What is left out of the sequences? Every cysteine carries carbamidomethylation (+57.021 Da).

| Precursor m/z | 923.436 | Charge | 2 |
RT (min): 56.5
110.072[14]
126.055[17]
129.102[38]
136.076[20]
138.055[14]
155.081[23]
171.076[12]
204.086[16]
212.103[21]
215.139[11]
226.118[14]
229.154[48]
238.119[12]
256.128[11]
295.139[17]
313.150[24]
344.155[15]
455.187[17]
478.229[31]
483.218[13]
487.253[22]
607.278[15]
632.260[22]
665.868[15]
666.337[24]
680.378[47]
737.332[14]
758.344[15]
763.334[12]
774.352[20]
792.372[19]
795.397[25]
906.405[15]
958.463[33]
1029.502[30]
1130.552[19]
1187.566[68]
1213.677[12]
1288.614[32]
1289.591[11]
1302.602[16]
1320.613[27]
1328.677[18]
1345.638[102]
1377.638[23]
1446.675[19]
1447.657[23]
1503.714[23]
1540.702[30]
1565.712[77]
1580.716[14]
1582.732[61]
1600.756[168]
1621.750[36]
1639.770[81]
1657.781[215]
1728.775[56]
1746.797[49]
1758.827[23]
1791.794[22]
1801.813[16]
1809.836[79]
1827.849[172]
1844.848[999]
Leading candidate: STGPGTGTGTAYDRKDYV
Confidence: confident
Explained intensity: 38% | Backbone bonds with an ion: 15 of 17 | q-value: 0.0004 | Species: Mus musculus
What each peak is:
Y immonium	136.08
b2-H2O+	171.08
internal GPG	212.10
internal TGP-H2O	238.12
internal TGP	256.13
internal TGPG	313.15
b6-H2O+	483.22
y5+	680.38
b16-H2O++	774.35
y15-NH3++	792.37
y6+	795.40
y7+	958.46
y8+	1029.50
y9+	1130.55
y10+	1187.57
y11+	1288.61
y12+	1345.64
y13+	1446.68
y14+	1503.71
b16+	1565.71
y15-H2O+	1582.73
y15+	1600.76
y16-H2O+	1639.77
y16+	1657.78
b17+	1728.78
y17+	1758.83

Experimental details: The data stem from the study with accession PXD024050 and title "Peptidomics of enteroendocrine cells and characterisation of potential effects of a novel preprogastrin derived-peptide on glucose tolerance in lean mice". Biological source: Mus musculus. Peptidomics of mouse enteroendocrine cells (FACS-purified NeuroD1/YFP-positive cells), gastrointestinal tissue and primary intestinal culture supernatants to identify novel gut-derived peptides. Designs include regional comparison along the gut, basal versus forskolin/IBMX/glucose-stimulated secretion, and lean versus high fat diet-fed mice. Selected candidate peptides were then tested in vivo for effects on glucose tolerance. Take into account that no protease digestion was applied to these peptides. The instrument in this experiment was Q Exactive.